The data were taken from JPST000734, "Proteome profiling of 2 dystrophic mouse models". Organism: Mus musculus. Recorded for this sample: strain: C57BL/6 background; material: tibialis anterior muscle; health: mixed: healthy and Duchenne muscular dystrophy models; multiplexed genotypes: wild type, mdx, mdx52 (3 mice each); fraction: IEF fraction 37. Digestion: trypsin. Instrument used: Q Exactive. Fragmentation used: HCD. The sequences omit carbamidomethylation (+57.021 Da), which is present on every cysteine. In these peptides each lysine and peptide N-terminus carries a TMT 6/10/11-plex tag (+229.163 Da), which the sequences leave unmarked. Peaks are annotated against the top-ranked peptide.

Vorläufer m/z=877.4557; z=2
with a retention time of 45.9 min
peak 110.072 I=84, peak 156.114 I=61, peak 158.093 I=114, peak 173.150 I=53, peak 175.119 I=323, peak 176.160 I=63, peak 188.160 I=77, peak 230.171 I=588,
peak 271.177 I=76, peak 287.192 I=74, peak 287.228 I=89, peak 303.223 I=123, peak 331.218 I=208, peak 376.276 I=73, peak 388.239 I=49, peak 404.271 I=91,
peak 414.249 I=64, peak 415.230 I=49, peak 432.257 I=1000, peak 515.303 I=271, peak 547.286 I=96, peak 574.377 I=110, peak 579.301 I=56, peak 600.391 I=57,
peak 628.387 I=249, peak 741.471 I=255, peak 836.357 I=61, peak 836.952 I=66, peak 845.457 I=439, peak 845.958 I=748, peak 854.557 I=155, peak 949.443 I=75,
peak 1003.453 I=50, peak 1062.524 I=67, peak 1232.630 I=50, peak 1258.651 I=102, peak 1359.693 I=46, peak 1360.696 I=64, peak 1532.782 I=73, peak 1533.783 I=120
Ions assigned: {"precursor-CH4SO++ isotope": 845.96, "tag ion": 230.17, "precursor-CH4SO++": 845.46, "y1": 175.12, "b3-CH4SO": 515.30, "b5-CH4SO": 741.47, "b4-CH4SO": 628.39, "b1": 331.22, "b6-CH4SO": 854.56, "a1": 303.22, "y1-NH3": 158.09, "y11-CH4SO": 1258.65, "y5": 547.29, "a2": 404.27, "y2-NH3": 271.18, "y8": 949.44, "y9": 1062.52, "y12-CH4SO isotope": 1360.70, "y4-H2O": 414.25, "y7": 836.36, "b3": 579.30, "y4-NH3": 415.23, "y12-CH4SO": 1359.69}
Sequence: TTM(+15.99)ILLCEDGSLR - 0.99
Calculated mass: 1752.8953 Da | Precursor error: +0.9 ppm | Bonds covered: 7 of 12 | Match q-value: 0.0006 | Source protein: E3 ubiquitin-protein ligase UBR4 (Ubr4, A2AN08) | Protein positions: 2226-2238 | Species: Mus musculus | Neutral mass: 1752.897 Da | Order taken from the database: T2-M3, C7-E8, D9-L12